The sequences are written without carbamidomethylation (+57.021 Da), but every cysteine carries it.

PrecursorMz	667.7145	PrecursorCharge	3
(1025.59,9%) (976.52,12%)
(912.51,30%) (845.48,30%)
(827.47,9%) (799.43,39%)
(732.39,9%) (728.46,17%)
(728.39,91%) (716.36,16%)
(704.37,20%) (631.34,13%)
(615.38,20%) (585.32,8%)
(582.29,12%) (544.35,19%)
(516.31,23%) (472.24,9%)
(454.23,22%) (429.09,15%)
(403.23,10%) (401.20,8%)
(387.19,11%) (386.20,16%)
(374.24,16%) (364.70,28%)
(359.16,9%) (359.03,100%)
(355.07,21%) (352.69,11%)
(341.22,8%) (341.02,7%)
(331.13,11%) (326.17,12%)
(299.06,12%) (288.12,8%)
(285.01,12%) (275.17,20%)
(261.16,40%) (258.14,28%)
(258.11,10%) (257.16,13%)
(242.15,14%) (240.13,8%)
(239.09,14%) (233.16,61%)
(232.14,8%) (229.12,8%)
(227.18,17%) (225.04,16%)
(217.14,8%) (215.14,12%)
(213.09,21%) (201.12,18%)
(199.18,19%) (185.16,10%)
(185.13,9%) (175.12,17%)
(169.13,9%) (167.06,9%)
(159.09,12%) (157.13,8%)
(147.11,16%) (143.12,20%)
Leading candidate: FIILTDAAMIIAPDLQQK (prob. 90%)
Molecular formula: C92H153N21O26S
Monoisotopic mass: 2000.1016 Da
Error: +10.0 ppm
Matched intensity: 61%
Bonds covered: 12 of 17
Protein match: Phosphate butyryltransferase (ptb2, B5YA15)
Protein positions: 136-153
Taxon: Coprothermobacter proteolyticus
Precursor neutral mass: 2000.122 Da
Order not shown by the fragments: F1-I2, L4-A8
Peak identities: 147.11 = y1, 157.13 = internal IA-CO, 185.13 = internal IA, 199.18 = internal II-CO, 201.12 = internal DL-CO, 213.09 = internal PD, 215.14 = internal LT, 227.18 = internal II, 229.12 = internal DL, 233.16 = a2, 242.15 = internal LQ, 257.16 = y2-H2O, 258.11 = internal DAA, 258.14 = y2-NH3, 261.16 = b2, 275.17 = y2, 288.12 = internal TDA, 326.17 = internal PDL, 359.16 = internal TDAA, 364.70 = y6^2, 374.24 = b3, 386.20 = y3-NH3, 401.20 = internal LTDA, 403.23 = y3, 454.23 = internal PDLQ, 516.31 = y4, 582.29 = internal PDLQQ, 631.34 = y5, 728.39 = y6, 799.43 = y7, 827.47 = b8-H2O, 845.48 = b8, 912.51 = y8, 976.52 = b9, 1025.59 = y9

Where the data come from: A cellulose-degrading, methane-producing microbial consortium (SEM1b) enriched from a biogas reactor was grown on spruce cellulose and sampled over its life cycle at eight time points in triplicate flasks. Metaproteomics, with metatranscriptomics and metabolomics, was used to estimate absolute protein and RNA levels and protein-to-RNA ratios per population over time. Conditions of this sample: organism: SEM1b microbial consortium (Ruminiclostridium thermocellum, Coprothermobacter proteolyticus, Methanothermobacter thermautotrophicus and others); material: cells from culture; medium: spruce cellulose medium; time: 13 h. The proteins had been digested by trypsin. Instrument: Q Exactive, HCD.